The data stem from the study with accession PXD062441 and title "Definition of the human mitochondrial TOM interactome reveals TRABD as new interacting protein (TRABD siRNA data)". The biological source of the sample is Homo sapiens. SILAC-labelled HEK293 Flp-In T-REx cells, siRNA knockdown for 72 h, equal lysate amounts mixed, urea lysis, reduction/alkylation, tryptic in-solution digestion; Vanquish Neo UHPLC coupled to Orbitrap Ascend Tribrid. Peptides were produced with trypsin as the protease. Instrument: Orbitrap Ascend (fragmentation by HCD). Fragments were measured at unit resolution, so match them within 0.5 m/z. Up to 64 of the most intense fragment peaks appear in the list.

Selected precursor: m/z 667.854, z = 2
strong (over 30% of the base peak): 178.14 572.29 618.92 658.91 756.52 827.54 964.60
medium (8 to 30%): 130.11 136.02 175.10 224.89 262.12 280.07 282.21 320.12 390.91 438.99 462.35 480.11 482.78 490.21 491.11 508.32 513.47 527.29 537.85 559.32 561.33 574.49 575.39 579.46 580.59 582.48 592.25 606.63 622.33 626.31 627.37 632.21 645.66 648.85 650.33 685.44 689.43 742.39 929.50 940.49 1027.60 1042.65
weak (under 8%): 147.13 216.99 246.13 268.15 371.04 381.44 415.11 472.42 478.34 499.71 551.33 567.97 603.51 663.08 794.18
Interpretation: ELQHAALGGTATR(+10.01) (confidence 0.99)
PTMs: a heavy SILAC label on R13
Chemical formula: C49[13C]6H93N15[15N]4O19
Monoisotopic mass: 1333.6978 Da
Share of listed intensity explained: 39%
Bond coverage: 6 of 12
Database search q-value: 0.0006
Protein match: Secretory carrier-associated membrane protein 3 (SCAMP3, O14828)
Protein positions: 119-131
Taxon: Homo sapiens
What each peak is: 572.29 (y6), 685.44 (y7), 756.52 (y8), 827.54 (y9), 964.60 (y10), 482.78 (y10^2+), 603.51 (y12^2+), 508.32 (b4), 579.46 (b5), 650.33 (b6), 268.15 (y2-18), 490.21 (b4-18), 561.33 (b5-18), 551.33 (a5), 658.91 (precursor-18^2+)